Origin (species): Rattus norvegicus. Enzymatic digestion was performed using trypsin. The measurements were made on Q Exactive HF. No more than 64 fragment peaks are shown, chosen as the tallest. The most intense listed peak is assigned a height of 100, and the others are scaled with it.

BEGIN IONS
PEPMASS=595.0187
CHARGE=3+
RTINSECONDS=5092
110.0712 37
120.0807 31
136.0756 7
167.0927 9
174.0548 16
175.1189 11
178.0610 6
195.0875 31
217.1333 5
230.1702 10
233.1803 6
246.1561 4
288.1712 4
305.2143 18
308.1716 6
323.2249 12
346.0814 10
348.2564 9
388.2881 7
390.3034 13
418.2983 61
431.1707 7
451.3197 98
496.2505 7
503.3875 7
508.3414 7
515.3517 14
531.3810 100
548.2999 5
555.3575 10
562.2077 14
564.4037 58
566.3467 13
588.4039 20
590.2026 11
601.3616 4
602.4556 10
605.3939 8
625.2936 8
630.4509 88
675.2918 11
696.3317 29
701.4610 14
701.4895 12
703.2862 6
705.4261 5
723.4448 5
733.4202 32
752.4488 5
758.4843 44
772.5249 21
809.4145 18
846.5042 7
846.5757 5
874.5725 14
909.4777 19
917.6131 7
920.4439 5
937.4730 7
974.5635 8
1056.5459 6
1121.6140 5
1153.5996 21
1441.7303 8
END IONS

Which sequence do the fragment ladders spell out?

At charge 3+, a precursor m/z of 595.0187 gives a neutral mass of 1782.034 Da.

The y ions, taken from the C-terminus, build up from water plus a proton (19.018):
y1 451.3197: +432.3019 = K(+304.21)
y2 564.4037: +113.0840 = L/I
y3 701.4610: +137.0573 = H
y4 758.4843: +57.0233 = G
y5 909.4777: +150.9934 = C(+47.98)
y6 1056.5459: +147.0682 = F
y7 1153.5996: +97.0537 = P
Last y -> MH+ (whole peptide): 629.44 = residues left unassigned

In the b series, reading runs from the N-terminus and begins at a proton (1.007):
b1 418.2983: +417.2910 = L/I with the terminal +304.21
b2 531.3810: +113.0827 = L/I
b3 630.4509: +99.0699 = V
b5 874.5725: +244.1216 = a gap consistent with F + P, or L/I + M

The matched sequence, [TMTpro]-LIVPFC[Trioxidation]GHIK[TMTpro], has a theoretical mass of 1782.036 Da. The mass differences alone cannot distinguish L from I.

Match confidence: 90%
Peak assignments: [(531.3810, "b2"), (451.3197, "y1"), (630.4509, "b3"), (418.2983, "b1"), (564.4037, "y2"), (758.4843, "y4"), (110.0712, "Imm-H"), (195.0875, "GH internal"), (120.0807, "Imm-F"), (1153.5996, "y7"), (909.4777, "y5"), (305.2143, "tag ion"), (701.4610, "y3"), (874.5725, "b5"), (390.3034, "a1"), (590.2026, "PFC[Trioxidation]GH internal"), (602.4556, "a3"), (346.0814, "C[Trioxidation]GH internal"), (167.0927, "GH-CO internal"), (503.3875, "a2"), (1056.5459, "y6"), (703.2862, "PFC[Trioxidation]GHI internal"), (308.1716, "GHI internal"), (846.5757, "a5")]